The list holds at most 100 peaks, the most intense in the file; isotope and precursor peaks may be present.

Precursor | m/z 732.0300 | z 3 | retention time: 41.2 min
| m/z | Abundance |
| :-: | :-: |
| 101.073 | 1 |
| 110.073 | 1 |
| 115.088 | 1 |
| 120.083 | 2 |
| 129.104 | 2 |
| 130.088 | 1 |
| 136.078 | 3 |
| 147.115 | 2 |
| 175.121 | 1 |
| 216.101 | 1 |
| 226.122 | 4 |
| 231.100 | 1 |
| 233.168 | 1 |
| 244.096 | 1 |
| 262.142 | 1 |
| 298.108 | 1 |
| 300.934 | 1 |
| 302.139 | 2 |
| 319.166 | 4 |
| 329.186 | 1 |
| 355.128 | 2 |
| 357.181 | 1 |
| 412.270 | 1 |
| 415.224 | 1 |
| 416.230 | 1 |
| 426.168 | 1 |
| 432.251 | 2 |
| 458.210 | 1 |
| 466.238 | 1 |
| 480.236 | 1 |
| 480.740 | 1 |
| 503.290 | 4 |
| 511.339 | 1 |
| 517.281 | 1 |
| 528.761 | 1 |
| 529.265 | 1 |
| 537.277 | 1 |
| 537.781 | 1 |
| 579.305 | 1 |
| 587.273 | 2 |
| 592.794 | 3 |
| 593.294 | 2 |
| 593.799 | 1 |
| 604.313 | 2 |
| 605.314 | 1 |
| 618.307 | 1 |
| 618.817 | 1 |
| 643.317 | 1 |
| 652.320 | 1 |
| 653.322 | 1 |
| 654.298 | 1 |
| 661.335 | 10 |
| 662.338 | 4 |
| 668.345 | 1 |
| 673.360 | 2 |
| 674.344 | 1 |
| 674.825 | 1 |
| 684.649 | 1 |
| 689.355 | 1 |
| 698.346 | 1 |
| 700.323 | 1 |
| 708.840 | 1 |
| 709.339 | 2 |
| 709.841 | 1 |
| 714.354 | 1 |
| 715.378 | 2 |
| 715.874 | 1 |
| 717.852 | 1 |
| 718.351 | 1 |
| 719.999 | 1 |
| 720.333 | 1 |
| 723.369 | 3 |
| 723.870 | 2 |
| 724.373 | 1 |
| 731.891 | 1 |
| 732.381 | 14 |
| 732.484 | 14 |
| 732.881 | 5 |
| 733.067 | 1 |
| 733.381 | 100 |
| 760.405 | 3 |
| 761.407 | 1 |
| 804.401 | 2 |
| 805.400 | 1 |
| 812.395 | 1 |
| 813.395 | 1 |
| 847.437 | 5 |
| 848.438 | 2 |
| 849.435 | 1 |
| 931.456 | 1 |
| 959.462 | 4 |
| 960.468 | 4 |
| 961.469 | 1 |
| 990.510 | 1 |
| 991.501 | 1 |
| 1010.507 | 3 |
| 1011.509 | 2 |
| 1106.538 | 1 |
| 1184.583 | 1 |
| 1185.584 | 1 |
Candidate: FIHHYNFPQYSVGSTGPSR
Certainty: 99%
Modifications: none | Error: +13.2 ppm | Explained intensity: 29% | Bond coverage: 12 of 18 | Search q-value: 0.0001 | Order taken from the database: F1-Y5, G16-S18
Fragment assignments: Q immonium = 101.073, H immonium = 110.073, F immonium = 120.083, Y immonium = 136.078, y_1 = 175.121, internal-PQ = 226.122, a_2 = 233.168, y_9-H2O 2+ = 415.224, y_4 = 416.230, b_7 2+ = 480.236, b_7 2+ 13C = 480.740, y_5 = 517.281, b_8 2+ = 528.761, b_8 2+ 13C = 529.265, b_9 2+ = 592.794, b_9 2+ 13C = 593.294, b_9 2+ 13C2 = 593.799, y_6 = 604.313, y_6 13C = 605.314, y_12 2+ = 618.307, y_7-H2O = 643.317, y_7 = 661.335, y_7 13C = 662.338, b_5 = 698.346, b_11-H2O 2+ = 708.840, b_11-NH3 2+ = 709.339, b_11-NH3 2+ 13C = 709.841, b_11 2+ = 717.852, b_11 2+ 13C = 718.351, y_8 = 760.405, y_8 13C = 761.407, b_6 = 812.395, b_6 13C = 813.395, y_9 = 847.437, y_9 13C = 848.438, y_9 13C2 = 849.435, b_7 = 959.462, b_7 13C = 960.468, b_7 13C2 = 961.469, y_10 = 1010.507, y_10 13C = 1011.509, b_9 = 1184.583, b_9 13C = 1185.584

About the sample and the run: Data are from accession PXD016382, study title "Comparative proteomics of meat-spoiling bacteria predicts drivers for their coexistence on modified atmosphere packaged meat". Recorded for this sample: material: bacterial cells; medium: meat simulation medium; time: exponential growth phase. enzyme=trypsin. These are HCD spectra acquired on Q Exactive HF-X.